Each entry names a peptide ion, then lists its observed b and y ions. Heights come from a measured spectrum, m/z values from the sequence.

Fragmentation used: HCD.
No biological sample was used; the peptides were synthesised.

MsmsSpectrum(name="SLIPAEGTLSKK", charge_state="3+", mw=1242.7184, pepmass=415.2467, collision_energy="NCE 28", mz=[147.11, 201.12, 275.21, 314.21, 362.24, 417.24, 465.77, 475.32, 522.31, 576.37, 633.39, 762.44, 833.47, 930.53], intensity=[5.00, 27.00, 1.00, 3.00, 3.00, 3.00, 100.00, 2.00, 23.00, 1.00, 8.00, 13.00, 15.00, 5.00], ion=["y1", "b2", "y2", "b3", "y3", "y8 2+", "y9 2+", "y4", "y10 2+", "y5", "y6", "y7", "y8", "y9"])

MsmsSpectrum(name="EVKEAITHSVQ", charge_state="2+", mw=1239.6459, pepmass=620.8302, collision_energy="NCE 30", mz=[147.08, 229.12, 246.14, 286.15, 386.22, 454.75, 470.24, 486.26, 498.26, 506.77, 547.80, 556.31, 557.29, 571.28, 670.38, 684.37, 755.40, 884.45, 908.48, 995.52, 1012.54], intensity=[100.00, 17.00, 9.00, 9.00, 13.00, 24.00, 15.00, 10.00, 52.00, 34.01, 34.01, 12.00, 7.00, 18.01, 7.00, 7.00, 14.00, 22.00, 11.00, 9.00, 12.00], ion=["y1", "b2", "y2", "y5 2+", "b7 2+", "b8 2+", "y4", "b4", "b9 2+", "y9 2+", "b10 2+", "y10 2+", "b5", "y5", "b6", "y6", "y7", "y8", "b8", "b9", "y9"])

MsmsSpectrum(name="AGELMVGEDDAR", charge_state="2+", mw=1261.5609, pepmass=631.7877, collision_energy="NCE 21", mz=[129.07, 246.16, 258.11, 371.19, 476.21, 502.23, 503.24, 567.76, 596.27, 601.30, 605.25, 658.32, 662.27, 761.34, 787.37, 892.38, 1005.47, 1017.42], intensity=[3.00, 7.00, 21.00, 22.00, 6.00, 33.01, 11.00, 3.00, 2.00, 35.01, 10.00, 4.00, 100.00, 66.99, 3.00, 43.99, 11.00, 3.00], ion=["b2", "y2", "b3", "b4", "y4", "b5", "y9 2+", "y10 2+", "y11 2+", "b6", "y5", "b7", "y6", "y7", "b8", "y8", "y9", "b10"])

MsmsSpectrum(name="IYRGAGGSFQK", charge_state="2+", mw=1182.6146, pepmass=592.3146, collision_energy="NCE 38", mz=[147.11, 275.17, 381.70, 422.24, 433.26, 561.31, 618.34, 675.36, 751.37, 762.39, 909.46, 1037.52], intensity=[43.99, 7.00, 5.00, 5.00, 18.01, 7.00, 6.00, 27.00, 6.00, 100.00, 60.99, 23.00], ion=["y1", "y2", "b8 2+", "y3", "b3", "b5", "b6", "b7", "y8", "b8", "b9", "b10"])

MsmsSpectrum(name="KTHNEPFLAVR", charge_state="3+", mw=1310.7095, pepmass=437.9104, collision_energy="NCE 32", mz=[175.12, 229.66, 230.15, 241.13, 274.19, 305.65, 345.22, 351.72, 354.18, 367.21, 427.71, 458.31, 481.25, 541.79, 605.38, 610.29, 702.43, 707.35, 831.47, 854.42, 945.52], intensity=[34.01, 2.00, 2.00, 5.00, 13.00, 12.00, 75.00, 12.00, 24.00, 8.00, 6.00, 100.00, 5.00, 7.00, 50.98, 14.00, 47.00, 2.00, 2.00, 6.00, 3.00], ion=["y1", "y4 2+", "b2", "b4 2+", "y2", "b5 2+", "y3", "y6 2+", "b6 2+", "b3", "b7 2+", "y4", "b4", "y9 2+", "y5", "b5", "y6", "b6", "y7", "b7", "y8"])

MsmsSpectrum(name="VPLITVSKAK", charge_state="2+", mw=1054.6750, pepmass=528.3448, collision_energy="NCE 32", mz=[147.11, 197.13, 218.15, 310.21, 346.24, 373.74, 423.30, 430.28, 433.28, 478.81, 524.34, 532.35, 633.39, 746.48, 859.56, 909.58, 956.61], intensity=[4.00, 18.01, 4.00, 13.00, 2.00, 1.00, 4.00, 3.00, 8.00, 100.00, 2.00, 8.00, 37.01, 34.01, 24.00, 1.00, 8.00], ion=["y1", "b2", "y2", "b3", "y3", "y7 2+", "b4", "y8 2+", "y4", "y9 2+", "b5", "y5", "y6", "y7", "y8", "b9", "y9"])

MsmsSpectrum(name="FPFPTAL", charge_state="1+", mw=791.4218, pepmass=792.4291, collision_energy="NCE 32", mz=[203.14, 245.13, 304.19, 392.20, 401.24, 489.25, 548.31, 590.30, 645.36, 661.33], intensity=[7.00, 49.00, 9.00, 18.99, 100.00, 6.00, 20.00, 7.00, 10.00, 7.00], ion=["y2", "b2", "y3", "b3", "y4", "b4", "y5", "b5", "y6", "b6"])

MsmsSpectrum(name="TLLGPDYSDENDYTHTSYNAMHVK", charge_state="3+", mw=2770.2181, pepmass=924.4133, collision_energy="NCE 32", mz=[147.11, 215.14, 246.18, 328.22, 383.24, 385.24, 514.28, 585.32, 594.28, 644.81, 699.36, 726.34, 783.85, 840.88, 862.42, 905.40, 949.46, 955.41, 962.91, 1006.43, 1050.50, 1087.96, 1145.47, 1187.56, 1194.00, 1195.00, 1222.51, 1279.05, 1288.61, 1451.67, 1566.70, 1680.74, 1924.81], intensity=[3.00, 100.00, 8.00, 8.00, 22.00, 5.00, 6.00, 6.00, 5.00, 3.00, 8.00, 4.00, 3.00, 7.00, 7.00, 10.00, 18.01, 2.00, 11.00, 32.01, 22.00, 26.00, 15.00, 16.00, 21.00, 15.00, 33.01, 8.00, 10.00, 9.00, 2.00, 3.00, 2.00], ion=["y1", "b2", "y2", "b3", "y3", "b4", "y4", "y5", "y10 2+", "y11 2+", "y6", "y12 2+", "y13 2+", "y14 2+", "y7", "y15 2+", "y8", "b17 2+", "y16 2+", "y17 2+", "y9", "y18 2+", "y19 2+", "y10", "y20 2+", "b21 2+", "y21 2+", "y22 2+", "y11", "y12", "y13", "y14", "y16"])

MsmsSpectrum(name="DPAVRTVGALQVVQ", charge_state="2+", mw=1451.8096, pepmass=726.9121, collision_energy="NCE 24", mz=[147.08, 213.09, 246.14, 284.12, 345.21, 370.21, 383.19, 434.24, 473.27, 490.78, 539.29, 554.81, 586.36, 604.34, 653.88, 657.39, 669.40, 714.41, 739.41, 796.43, 867.47, 914.53, 980.55, 1070.63, 1108.61, 1207.68, 1306.75], intensity=[37.01, 1.00, 48.00, 4.00, 10.00, 1.00, 3.00, 2.00, 11.00, 7.00, 3.00, 83.01, 5.00, 100.00, 31.01, 1.00, 2.00, 4.00, 10.00, 4.00, 12.00, 1.00, 18.01, 2.00, 20.00, 28.00, 16.00], ion=["y1", "b2", "y2", "b3", "y3", "b7 2+", "b4", "b9 2+", "y4", "b10 2+", "b5", "b11 2+", "y5", "b12 2+", "b13 2+", "y6", "y13 2+", "y7", "b7", "b8", "b9", "y9", "b10", "y10", "b11", "b12", "b13"])

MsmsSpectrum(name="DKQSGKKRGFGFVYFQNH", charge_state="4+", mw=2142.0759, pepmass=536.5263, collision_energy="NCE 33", mz=[156.08, 244.13, 270.12, 273.13, 354.66, 372.19, 398.18, 404.19, 446.24, 459.22, 479.27, 533.62, 545.25, 566.81, 591.31, 595.33, 644.34, 668.86, 708.31, 718.39, 750.38, 799.93, 807.38, 873.46], intensity=[81.98, 13.00, 37.01, 11.00, 17.00, 10.00, 23.00, 2.00, 26.00, 3.00, 18.01, 3.00, 73.00, 2.00, 1.00, 8.00, 2.00, 100.00, 45.00, 68.02, 2.00, 13.00, 3.00, 2.00], ion=["y1", "b2", "y2", "y4 2+", "y5 2+", "b3", "y3", "y6 2+", "b12 3+", "b4", "b13 3+", "b14 3+", "y4", "b10 2+", "y15 3+", "b11 2+", "b6", "b12 2+", "y5", "b13 2+", "y12 2+", "b14 2+", "y6", "b15 2+"])

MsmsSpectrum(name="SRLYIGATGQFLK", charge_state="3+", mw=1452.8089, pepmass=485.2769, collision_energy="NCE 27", mz=[147.11, 260.20, 260.65, 345.70, 347.20, 357.22, 381.22, 407.27, 431.74, 467.77, 520.29, 535.32, 592.35, 597.82, 633.37, 690.39, 693.39, 761.43, 764.43, 821.45, 862.48, 934.54, 1047.56], intensity=[12.00, 6.00, 3.00, 4.00, 18.01, 9.00, 3.00, 10.00, 6.00, 3.00, 100.00, 7.00, 52.00, 3.00, 35.01, 47.00, 60.01, 31.01, 15.00, 47.00, 2.00, 2.00, 2.00], ion=["y1", "y2", "b4 2+", "b6 2+", "y6 2+", "b3", "b7 2+", "y3", "b8 2+", "y9 2+", "b4", "y4", "y5", "b11 2+", "b5", "b6", "y6", "b7", "y7", "y8", "b8", "y9", "b10"])